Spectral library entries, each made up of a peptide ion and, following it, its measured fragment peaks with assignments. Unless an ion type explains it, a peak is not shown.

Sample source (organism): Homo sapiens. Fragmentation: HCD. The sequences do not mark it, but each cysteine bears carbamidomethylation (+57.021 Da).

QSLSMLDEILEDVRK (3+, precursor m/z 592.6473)
- 129.103 | 9 y1-18
- 173.129 | 21 internal-SL-28
- 183.113 | 22 internal-SL-18
- 191.086 | 21 internal-SM-28
- 199.072 | 20 b2-17
- 201.124 | 18 internal-SL
- 217.083 | 12 internal-DE-28
- 217.137 | 16 internal-ML-28
- 219.080 | 18 internal-SM
- 229.119 | 20 internal-LD
- 245.077 | 25 internal-DE
- 245.132 | 10 internal-ML
- 303.215 | 9 y2
- 312.155 | 12 b3-17
- 358.162 | 42 internal-LDE
- 360.160 | 8 internal-MLD
- 399.188 | 21 b4-17
- 402.284 | 80 y3
- 471.246 | 9 internal-LDEI
- 489.206 | 7 internal-MLDE
- 492.281 | 7 y8-18(2+)
- 501.287 | 9 y8(2+)
- 517.311 | 29 y4
- 558.800 | 21 y9(2+)
- 615.345 | 34 y10(2+)
- 628.343 | 7 y5-18
- 646.355 | 47 y5
- 680.859 | 10 y11(2+)
- 724.376 | 27 y12(2+)
- 759.439 | 100 y6
- 872.528 | 34 y7
- 1001.565 | 21 y8
- 1116.593 | 33 y9
- 1229.675 | 13 y10
Estimated confidence: near certain, 99%

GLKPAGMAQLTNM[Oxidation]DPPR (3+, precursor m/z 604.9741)
- 143.118 | 2 a2
- 158.093 | 2 y1-17
- 175.119 | 9 y1
- 200.103 | 5 internal-AQ
- 226.117 | 2 internal-PAG
- 272.172 | 4 y2
- 351.213 | 5 y3-18
- 357.161 | 3 internal-PAGM
- 369.224 | 100 y3
- 484.255 | 11 y4
- 599.311 | 2 parent-17(3+)
- 631.285 | 11 y5
- 655.358 | 18 b7
- 726.384 | 10 b8
- 745.328 | 18 y6
- 846.371 | 37 y7
- 854.452 | 12 b9
- 959.469 | 10 y8
- 967.532 | 4 b10
Estimated confidence: near certain, 99%

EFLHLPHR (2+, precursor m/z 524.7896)
- 110.072 | 46 imm. H
- 120.081 | 12 imm. F
- 158.093 | 5 y1-17
- 175.120 | 54 y1
- 207.125 | 1 internal-PH-28
- 223.156 | 21 internal-LH-28
- 235.120 | 16 internal-PH
- 249.124 | 30 a2
- 251.151 | 36 internal-LH
- 259.109 | 9 b2-18
- 277.119 | 13 b2
- 295.152 | 4 y2-17
- 312.178 | 4 y2
- 330.193 | 4 y5(2+)
- 364.235 | 7 internal-LHL
- 391.221 | 4 y3-18
- 392.204 | 12 y3-17
- 398.220 | 3 internal-FLH
- 409.232 | 100 y3
- 499.270 | 5 a4
- 504.306 | 1 y4-18
- 505.295 | 2 y4-17
- 509.253 | 22 b4-18
- 522.317 | 46 y4
- 527.263 | 7 b4
- 612.352 | 3 a5
- 622.335 | 3 b5-18
- 640.346 | 3 b5
- 642.356 | 1 y5-17
- 659.375 | 34 y5
- 772.461 | 12 y6
Estimated confidence: near certain, 99%

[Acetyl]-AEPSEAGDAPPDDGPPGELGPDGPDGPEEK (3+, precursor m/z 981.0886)
- 167.081 | 12 internal-PS-18
- 185.092 | 11 internal-PS
- 217.081 | 4 internal-SE
- 243.097 | 9 b2
- 258.145 | 7 y2-18
- 270.108 | 10 internal-DGP
- 276.155 | 8 y2
- 284.123 | 7 internal-DAP
- 288.118 | 8 internal-SEA
- 296.124 | 42 internal-EPS-18
- 310.140 | 9 internal-PPD
- 314.134 | 22 internal-EPS
- 340.150 | 8 b3
- 381.177 | 10 internal-DAPP
- 385.172 | 30 internal-PSEA
- 409.172 | 8 b4-18
- 425.167 | 46 internal-PPDD
- 442.197 | 12 internal-PSEAG
- 482.188 | 19 internal-PPDDG
- 496.203 | 10 internal-PDGPE
- 502.251 | 9 y4
- 520.730 | 18 y10(2+)
- 538.214 | 19 b5-18
- 539.208 | 17 internal-PDGPDG
- 549.238 | 16 y11(2+)
- 556.227 | 13 b5
- 557.220 | 50 internal-PSEAGD
- 559.273 | 74 y5
- 627.258 | 12 b6
- 771.357 | 14 y7
- 795.865 | 28 y16(2+)
- 828.372 | 67 y8
- 943.402 | 8 y9
- 1027.457 | 15 y21-18(2+)
- 1027.940 | 14 y21-17(2+)
- 1036.457 | 100 y21(2+)
- 1040.455 | 35 y10
- 1079.458 | 8 y11-18
- 1097.475 | 55 y11
- 1210.563 | 26 y12
- 1493.670 | 9 y15
- 1647.759 | 13 y17
Estimated confidence: near certain, 99%

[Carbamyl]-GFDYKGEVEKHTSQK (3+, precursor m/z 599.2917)
- 120.081 | 43 imm. F
- 129.102 | 100 y1-18
- 130.086 | 15 y1-17
- 136.076 | 21 imm. Y
- 147.113 | 26 y1
- 239.114 | 5 internal-HT
- 248.103 | 8 b2
- 258.145 | 8 y2-17
- 263.102 | 12 internal-FD
- 291.654 | 4 y5-18(2+)
- 292.166 | 10 internal-YK
- 300.659 | 12 y5(2+)
- 362.203 | 12 y3
- 363.130 | 16 b3
- 364.706 | 5 y6(2+)
- 420.223 | 4 y7-18(2+)
- 463.251 | 17 y4
- 478.585 | 4 y12(3+)
- 478.760 | 5 y8(2+)
- 565.951 | 4 y14(3+)
- 571.793 | 16 y10(2+)
- 582.299 | 8 y5-18
- 627.329 | 4 y11-17(2+)
- 635.840 | 18 y11(2+)
- 708.366 | 4 y12-18(2+)
- 717.372 | 12 y12(2+)
- 728.404 | 13 y6
- 766.378 | 5 y13-17(2+)
- 774.886 | 12 y13(2+)
- 857.447 | 7 y7
- 956.516 | 7 y8
- 1142.578 | 18 y10
Estimated confidence: near certain, 99%